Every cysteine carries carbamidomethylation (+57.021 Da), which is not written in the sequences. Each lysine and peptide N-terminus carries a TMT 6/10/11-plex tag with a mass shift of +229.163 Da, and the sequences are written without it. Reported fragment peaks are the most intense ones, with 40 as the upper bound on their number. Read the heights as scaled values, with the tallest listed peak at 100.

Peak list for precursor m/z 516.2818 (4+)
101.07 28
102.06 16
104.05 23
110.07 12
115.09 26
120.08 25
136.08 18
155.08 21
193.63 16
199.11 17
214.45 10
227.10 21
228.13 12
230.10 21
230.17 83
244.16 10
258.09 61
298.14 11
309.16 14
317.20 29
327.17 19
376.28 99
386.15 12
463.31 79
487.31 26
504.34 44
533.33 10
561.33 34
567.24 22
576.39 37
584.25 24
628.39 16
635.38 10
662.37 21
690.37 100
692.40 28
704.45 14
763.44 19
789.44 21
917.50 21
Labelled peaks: 376.28 y1 +K, 504.34 y2 +Q, 635.38 y3 +M, 692.40 y4 +G, 763.44 y5 +A, 317.20 b1 +S, 561.33 b3 +PF, 690.37 b4 +E, 789.44 b5 +V, 917.50 b6 +Q, 487.31 y2-NH3, 244.16 y2-NH3²⁺, 533.33 a3, 662.37 a4, 155.08 internal GP, 199.11 internal PE-CO, 227.10 internal PE, 228.13 internal VQ, 298.14 internal PEA, 101.07 imm. Q, 102.06 imm. E, 104.05 imm. M, 120.08 imm. F, 230.17 cleaved tag
Likeliest peptide: SPFEVQVGPEAGMQK, confident, 99%
PTMs: only the fixed ones
Elemental formula: C86[13C]8H150N20[15N]2O27S
Matched intensity: 65%
Backbone bonds with an ion: 10 of 14
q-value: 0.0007
Protein: Filamin-B (FLNB, O75369)
Neutral mass: 2061.098 Da
Order not shown by the fragments: P2-F3, V7-E10

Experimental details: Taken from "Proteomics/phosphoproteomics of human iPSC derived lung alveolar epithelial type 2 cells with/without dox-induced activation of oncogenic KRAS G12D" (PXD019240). Taxon: Homo sapiens. Recorded for this sample: strain: iPSC line with NKX2-1 GFP and SFTPC tdTomato reporters; material: iPSC-derived alveolar epithelial type 2 cells; genotype: doxycycline-inducible KRAS G12D in AAVS1; extract: whole proteome; tmt mix: doxycycline vs vehicle. Digestion was done with trypsin. Analysis was carried out on Q Exactive HF-X. Processing: isotope clusters collapsed and converted to charge 1; other peaks left as measured.